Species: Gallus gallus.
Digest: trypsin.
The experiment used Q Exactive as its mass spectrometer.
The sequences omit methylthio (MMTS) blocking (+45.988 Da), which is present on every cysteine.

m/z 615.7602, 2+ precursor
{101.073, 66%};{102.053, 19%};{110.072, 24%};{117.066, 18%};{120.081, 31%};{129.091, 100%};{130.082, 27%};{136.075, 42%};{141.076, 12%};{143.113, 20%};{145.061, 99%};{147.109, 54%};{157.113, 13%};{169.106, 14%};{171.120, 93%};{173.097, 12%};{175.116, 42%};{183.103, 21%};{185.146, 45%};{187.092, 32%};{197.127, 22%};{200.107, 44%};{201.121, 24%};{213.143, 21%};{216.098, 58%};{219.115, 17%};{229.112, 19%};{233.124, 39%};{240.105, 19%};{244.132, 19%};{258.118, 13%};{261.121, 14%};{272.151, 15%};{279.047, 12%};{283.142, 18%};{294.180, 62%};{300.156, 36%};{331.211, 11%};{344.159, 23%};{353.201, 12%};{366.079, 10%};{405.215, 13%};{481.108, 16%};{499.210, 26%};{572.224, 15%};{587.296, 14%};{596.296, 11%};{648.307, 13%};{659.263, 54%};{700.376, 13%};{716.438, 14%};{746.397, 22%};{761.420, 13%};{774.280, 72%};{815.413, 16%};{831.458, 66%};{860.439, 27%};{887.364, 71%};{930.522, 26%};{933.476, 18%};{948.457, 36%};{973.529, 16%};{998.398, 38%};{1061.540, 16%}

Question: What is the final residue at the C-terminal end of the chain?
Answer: Lysine (K).

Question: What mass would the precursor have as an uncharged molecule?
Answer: 1229.506 Da = 2 × (m/z − 1.00728).

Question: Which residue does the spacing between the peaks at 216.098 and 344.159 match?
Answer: The gap comes to 128.061. The residue that fits is glutamine (Q), residue mass 128.059.

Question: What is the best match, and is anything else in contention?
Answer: SGAQLDSCEFK
Estimated confidence: confident, 99%

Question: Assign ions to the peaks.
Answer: b2 145.061, y6 774.280, y7 887.364, y2 294.180, b3 216.098, y5 659.263, y8-17 998.398, imm. F 120.081, y8-18^2 499.210, b4 344.159, a2 117.066, internal DSCE 481.108, y4 572.224, y3-18 405.215, internal SCE 366.079

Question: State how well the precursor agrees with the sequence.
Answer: The theoretical m/z is 615.7601, which gives an error of +0.2 ppm.

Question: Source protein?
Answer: Cathelicidin-1 (CATHL1, Q6QLQ5), residues 79 to 89 (not unique: other genes encoding it, 3).

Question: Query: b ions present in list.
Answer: b2, b3 and b4.

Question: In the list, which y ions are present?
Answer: y2, y4, y5, y6 and y7.